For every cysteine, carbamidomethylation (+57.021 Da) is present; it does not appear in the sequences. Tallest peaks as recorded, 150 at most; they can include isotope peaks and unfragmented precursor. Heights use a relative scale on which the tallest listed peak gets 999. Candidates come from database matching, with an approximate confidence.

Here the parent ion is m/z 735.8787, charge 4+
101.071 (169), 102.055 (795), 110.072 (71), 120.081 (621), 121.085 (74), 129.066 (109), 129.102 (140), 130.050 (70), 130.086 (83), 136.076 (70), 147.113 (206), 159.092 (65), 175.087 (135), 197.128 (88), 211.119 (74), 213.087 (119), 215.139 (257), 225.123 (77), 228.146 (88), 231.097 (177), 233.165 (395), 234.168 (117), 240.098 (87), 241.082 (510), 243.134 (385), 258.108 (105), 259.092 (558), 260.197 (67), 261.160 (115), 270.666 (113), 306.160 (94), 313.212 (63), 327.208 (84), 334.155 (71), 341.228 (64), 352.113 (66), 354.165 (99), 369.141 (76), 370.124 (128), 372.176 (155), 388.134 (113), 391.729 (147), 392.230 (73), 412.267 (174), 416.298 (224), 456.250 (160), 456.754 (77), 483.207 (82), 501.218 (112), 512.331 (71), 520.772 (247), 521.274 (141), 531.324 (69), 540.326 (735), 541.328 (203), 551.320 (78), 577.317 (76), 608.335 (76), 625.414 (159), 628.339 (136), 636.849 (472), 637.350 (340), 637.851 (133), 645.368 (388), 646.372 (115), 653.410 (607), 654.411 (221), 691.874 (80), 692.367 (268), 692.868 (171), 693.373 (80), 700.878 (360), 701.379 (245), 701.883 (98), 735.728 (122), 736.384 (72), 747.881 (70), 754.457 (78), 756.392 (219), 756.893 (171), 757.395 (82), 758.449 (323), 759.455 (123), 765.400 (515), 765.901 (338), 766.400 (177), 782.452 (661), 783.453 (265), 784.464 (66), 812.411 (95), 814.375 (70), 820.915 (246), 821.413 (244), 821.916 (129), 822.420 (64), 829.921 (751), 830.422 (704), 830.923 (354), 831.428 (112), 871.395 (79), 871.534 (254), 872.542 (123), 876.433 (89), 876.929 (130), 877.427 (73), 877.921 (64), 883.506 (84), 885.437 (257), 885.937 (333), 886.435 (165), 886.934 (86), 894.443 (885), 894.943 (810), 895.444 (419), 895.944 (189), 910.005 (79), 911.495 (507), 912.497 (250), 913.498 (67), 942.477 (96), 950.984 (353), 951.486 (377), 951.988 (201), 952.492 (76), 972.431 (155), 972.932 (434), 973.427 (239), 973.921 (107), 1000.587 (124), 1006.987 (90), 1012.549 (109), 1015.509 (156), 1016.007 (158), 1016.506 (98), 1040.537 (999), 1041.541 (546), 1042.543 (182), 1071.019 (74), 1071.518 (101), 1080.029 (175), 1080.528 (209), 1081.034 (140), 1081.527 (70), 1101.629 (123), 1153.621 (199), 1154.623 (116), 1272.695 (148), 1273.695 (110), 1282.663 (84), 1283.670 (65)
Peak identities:
147.113 y1
260.197 y2
416.298 y3
531.324 y4
645.368 y5
758.449 y6
871.534 y7
1000.587 y8
1101.629 y9
551.320 y9(2+)
608.335 y10(2+)
1272.695 y11
636.849 y11(2+)
700.878 y12(2+)
765.400 y13(2+)
829.921 y14(2+)
894.443 y15(2+)
950.984 y16(2+)
1015.509 y17(2+)
1080.029 y18(2+)
228.146 b2
341.228 b3
412.267 b4
540.326 b5
270.666 b5(2+)
653.410 b6
327.208 b6(2+)
782.452 b7
391.729 b7(2+)
911.495 b8
456.250 b8(2+)
1040.537 b9
520.772 b9(2+)
1153.621 b10
577.317 b10(2+)
1282.663 b11
129.102 y1-H2O
130.086 y1-NH3
628.339 y5-NH3
691.874 y12-H2O(2+)
692.367 y12-NH3(2+)
756.392 y13-H2O(2+)
820.915 y14-H2O(2+)
885.437 y15-H2O(2+)
885.937 y15-NH3(2+)
942.477 y16-NH3(2+)
1006.987 y17-NH3(2+)
1071.019 y18-H2O(2+)
211.119 b2-NH3
512.331 a5
625.414 a6
754.457 a7
1012.549 a9
213.087 int TE-H2O
215.139 int LE-CO
225.123 int LE-H2O
231.097 int TE
240.098 int EQ-H2O
241.082 int EE-H2O
243.134 int LE
258.108 int EQ
259.092 int EE
354.165 int LEE-H2O
370.124 int EEE-H2O
372.176 int LEE
388.134 int EEE
501.218 int LEEE
101.071 Imm-Q
102.055 Imm-E
392.230 b7(2+) isotope
456.754 b8(2+) isotope
521.274 b9(2+) isotope
541.328 b5 isotope
637.350 y11(2+) isotope
637.851 y11(2+) 2nd isotope
646.372 y5 isotope
654.411 b6 isotope
692.868 y12-NH3(2+) isotope
693.373 y12-NH3(2+) 2nd isotope
701.379 y12(2+) isotope
701.883 y12(2+) 2nd isotope
756.893 y13-H2O(2+) isotope
757.395 y13-H2O(2+) 2nd isotope
759.455 y6 isotope
765.901 y13(2+) isotope
766.400 y13(2+) 2nd isotope
783.453 b7 isotope
784.464 b7 2nd isotope
821.413 y14-H2O(2+) isotope
821.916 y14-H2O(2+) 2nd isotope
822.420 y14-H2O(2+) 3rd isotope
830.422 y14(2+) isotope
830.923 y14(2+) 2nd isotope
831.428 y14(2+) 3rd isotope
872.542 y7 isotope
886.435 y15-NH3(2+) isotope
886.934 y15-NH3(2+) 2nd isotope
894.943 y15(2+) isotope
895.444 y15(2+) 2nd isotope
895.944 y15(2+) 3rd isotope
912.497 b8 isotope
913.498 b8 2nd isotope
951.486 y16(2+) isotope
951.988 y16(2+) 2nd isotope
952.492 y16(2+) 3rd isotope
1016.007 y17(2+) isotope
1016.506 y17(2+) 2nd isotope
1041.541 b9 isotope
1042.543 b9 2nd isotope
1071.518 y18-H2O(2+) isotope
1080.528 y18(2+) isotope
1081.034 y18(2+) 2nd isotope
1081.527 y18(2+) 3rd isotope
1154.623 b10 isotope
1273.695 y11 isotope
1283.670 b11 isotope
Best candidate: ARIAQLEEELEEEQGNTELINDRLK
Assignment confidence: 99%
Close rivals: none close
Modifications: none
Calculated mass: 2939.4836 Da
Explained intensity: 86%
Species: Homo sapiens
Measured neutral mass: 2939.486 Da

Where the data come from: Sample: Homo sapiens. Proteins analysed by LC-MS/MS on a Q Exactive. Recorded for this sample: method: Q Exactive, LC-MS/MS. Dissociation method: HCD.